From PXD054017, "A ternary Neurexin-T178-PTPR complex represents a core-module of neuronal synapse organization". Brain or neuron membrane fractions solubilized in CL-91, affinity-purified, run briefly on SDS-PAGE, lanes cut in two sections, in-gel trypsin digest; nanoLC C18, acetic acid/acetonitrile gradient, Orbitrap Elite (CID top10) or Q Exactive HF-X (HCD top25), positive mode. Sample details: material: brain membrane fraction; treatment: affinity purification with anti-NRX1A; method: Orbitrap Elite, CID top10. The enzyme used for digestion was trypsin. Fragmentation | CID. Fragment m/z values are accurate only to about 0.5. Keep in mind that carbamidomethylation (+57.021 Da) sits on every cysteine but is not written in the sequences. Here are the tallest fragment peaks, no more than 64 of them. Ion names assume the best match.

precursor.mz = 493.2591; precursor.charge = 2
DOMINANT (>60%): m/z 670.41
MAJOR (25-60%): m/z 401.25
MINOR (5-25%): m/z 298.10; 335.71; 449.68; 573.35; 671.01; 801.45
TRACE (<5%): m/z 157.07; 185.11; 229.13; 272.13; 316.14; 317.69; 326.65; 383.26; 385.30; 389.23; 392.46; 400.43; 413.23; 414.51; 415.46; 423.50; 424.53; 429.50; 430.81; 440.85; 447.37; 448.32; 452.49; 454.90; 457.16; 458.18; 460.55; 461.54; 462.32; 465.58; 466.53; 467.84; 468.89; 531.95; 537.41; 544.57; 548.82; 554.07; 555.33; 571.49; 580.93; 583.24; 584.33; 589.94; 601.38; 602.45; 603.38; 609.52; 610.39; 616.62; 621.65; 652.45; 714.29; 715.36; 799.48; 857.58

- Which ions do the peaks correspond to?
  272.13 y2 +PR; 385.30 y3 +L; 573.35 y5 +ST; 670.41 y6 +P; 335.71 y6++; 801.45 y7 +M; 401.25 y7++; 449.68 y8++ +P; 185.11 b2 +SP; 316.14 b3 +M; 601.38 b6 +PST; 714.29 b7 +L; 298.10 b3-H2O; 583.24 b6-H2O; 715.36 b7 iso1

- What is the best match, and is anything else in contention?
  SPMPSTLPR (very high)

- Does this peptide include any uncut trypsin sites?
  Zero.

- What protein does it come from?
  Rho GTPase-activating protein 32 (Arhgap32, Q811P8, Mus musculus), residues 1237 to 1245 (shared; other genes: 2).

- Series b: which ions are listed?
  b2, b3, b6 and b7.

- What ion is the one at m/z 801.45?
  That peak, m/z 801.45, is y7: the last 7 residues (MPSTLPR), charge 1+.